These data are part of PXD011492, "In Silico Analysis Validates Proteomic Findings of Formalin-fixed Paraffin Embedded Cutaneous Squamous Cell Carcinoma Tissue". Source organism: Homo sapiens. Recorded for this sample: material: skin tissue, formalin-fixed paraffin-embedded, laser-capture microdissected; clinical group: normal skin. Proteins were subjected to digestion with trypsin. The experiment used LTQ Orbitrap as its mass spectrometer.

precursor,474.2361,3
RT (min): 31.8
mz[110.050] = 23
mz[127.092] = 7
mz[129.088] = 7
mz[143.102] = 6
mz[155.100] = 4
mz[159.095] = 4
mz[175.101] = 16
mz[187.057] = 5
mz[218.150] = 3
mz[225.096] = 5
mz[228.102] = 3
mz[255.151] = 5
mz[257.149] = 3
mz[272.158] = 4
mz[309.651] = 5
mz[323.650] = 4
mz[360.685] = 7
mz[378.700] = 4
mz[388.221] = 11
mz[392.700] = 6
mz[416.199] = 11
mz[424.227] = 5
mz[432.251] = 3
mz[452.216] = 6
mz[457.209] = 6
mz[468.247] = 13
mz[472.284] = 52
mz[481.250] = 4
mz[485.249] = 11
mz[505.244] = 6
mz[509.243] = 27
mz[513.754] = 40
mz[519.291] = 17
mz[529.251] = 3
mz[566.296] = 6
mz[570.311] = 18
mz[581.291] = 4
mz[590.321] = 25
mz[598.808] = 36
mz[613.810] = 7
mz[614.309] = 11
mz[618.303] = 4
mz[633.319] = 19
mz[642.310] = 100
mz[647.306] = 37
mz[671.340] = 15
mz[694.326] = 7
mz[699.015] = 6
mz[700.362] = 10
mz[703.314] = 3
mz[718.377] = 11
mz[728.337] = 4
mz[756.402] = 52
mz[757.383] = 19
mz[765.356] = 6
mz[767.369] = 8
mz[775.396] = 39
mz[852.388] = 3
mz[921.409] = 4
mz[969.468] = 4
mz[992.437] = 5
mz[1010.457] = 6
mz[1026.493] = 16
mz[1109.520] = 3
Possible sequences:
#1 HSGIGH[Carbamidomethyl]GQASSAVR (0.90)
Modifications: carbamidomethylation on H6 | Error: -7.2 ppm | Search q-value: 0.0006 | Taxon: Homo sapiens | Precursor neutral mass: 1419.686 Da | Order not fixed by the main ion series: S11-R14
Fragment assignments: b2 225.10 | b6 2+ 323.65 | b8 2+ 416.20 | a5 424.23 | y4 432.25 | b5 452.22 | y9 2+ 485.25 | y10-NH3 2+ 505.24 | y10 2+ 513.75 | y5 519.29 | y11 2+ 570.31 | y6 590.32 | y12 2+ 598.81 | y13-H2O 2+ 633.32 | y13 2+ 642.31 | y7-H2O 700.36 | b7 703.31 | y7 718.38 | y8-H2O 757.38 | y8 775.40 | y9 969.47 | y10 1026.49